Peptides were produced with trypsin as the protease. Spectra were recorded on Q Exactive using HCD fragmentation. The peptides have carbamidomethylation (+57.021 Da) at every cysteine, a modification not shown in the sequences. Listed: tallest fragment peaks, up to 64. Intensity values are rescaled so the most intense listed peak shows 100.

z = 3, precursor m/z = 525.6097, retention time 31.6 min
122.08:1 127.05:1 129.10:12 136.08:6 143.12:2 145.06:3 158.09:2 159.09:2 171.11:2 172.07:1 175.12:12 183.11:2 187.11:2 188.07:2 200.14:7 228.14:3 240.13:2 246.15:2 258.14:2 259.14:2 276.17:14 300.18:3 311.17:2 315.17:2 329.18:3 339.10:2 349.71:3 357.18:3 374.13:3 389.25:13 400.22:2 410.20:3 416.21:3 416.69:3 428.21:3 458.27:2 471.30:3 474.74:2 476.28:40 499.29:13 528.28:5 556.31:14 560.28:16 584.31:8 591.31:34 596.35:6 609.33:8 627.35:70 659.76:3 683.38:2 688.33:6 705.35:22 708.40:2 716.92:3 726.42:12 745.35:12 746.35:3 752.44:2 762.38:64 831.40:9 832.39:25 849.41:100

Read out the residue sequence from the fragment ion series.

Neutral mass 1573.807 Da (precursor m/z 525.6097, 3+).

y fragments, read from the C-terminus, starting with one water and one proton (19.018):
y1 175.12: +156.10 = R
y2 276.17: +101.05 = T
y3 389.25: +113.08 = L/I
y4 476.28: +87.03 = S
y5 591.31: +115.03 = D
y6 705.35: +114.04 = N
y7 762.38: +57.03 = G
y8 849.41: +87.03 = S
From the last y ion to the whole peptide (MH+): 725.40 = residues not identified by this step

b ladder, read from the N-terminal end, beginning with a proton (1.007):
b2 200.14: +199.13 = a gap, perhaps A + K
b3 329.18: +129.04 = E
b4 400.22: +71.04 = A
b5 499.29: +99.07 = V
b6 556.31: +57.02 = G
b7 627.35: +71.04 = A
b8 726.42: +99.07 = V

So far the sequence reads [199.13 Da]EAVGAVSGNDSLTR, with masses in place of the unread parts. I and L are not distinguished.

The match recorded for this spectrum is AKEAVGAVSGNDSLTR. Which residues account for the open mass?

199.13: AK, 199.132 by calculation
The peptide's calculated mass is 1573.806 Da.

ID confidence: 0.99
Peak assignments: 175.12 is y1 | 276.17 is y2 | 389.25 is y3 | 476.28 is y4 | 591.31 is y5 | 705.35 is y6 | 762.38 is y7 | 849.41 is y8 | 474.74 is y9 2+ | 200.14 is b2 | 329.18 is b3 | 400.22 is b4 | 499.29 is b5 | 556.31 is b6 | 627.35 is b7 | 726.42 is b8 | 158.09 is y1-NH3 | 259.14 is y2-NH3 | 458.27 is y4-H2O | 745.35 is y7-NH3 | 831.40 is y8-H2O | 832.39 is y8-NH3 | 416.21 is y8-H2O 2+ | 416.69 is y8-NH3 2+ | 183.11 is b2-NH3 | 311.17 is b3-H2O | 609.33 is b7-H2O | 708.40 is b8-H2O | 127.05 is internal SG-H2O | 143.12 is internal AV-CO | 145.06 is internal SG | 171.11 is internal AV | 172.07 is internal GN | 187.11 is internal VS | 228.14 is internal AVG | 240.13 is internal KE-H2O | 258.14 is internal KE | 315.17 is internal GAVS | 357.18 is internal EAVG | 374.13 is internal SGND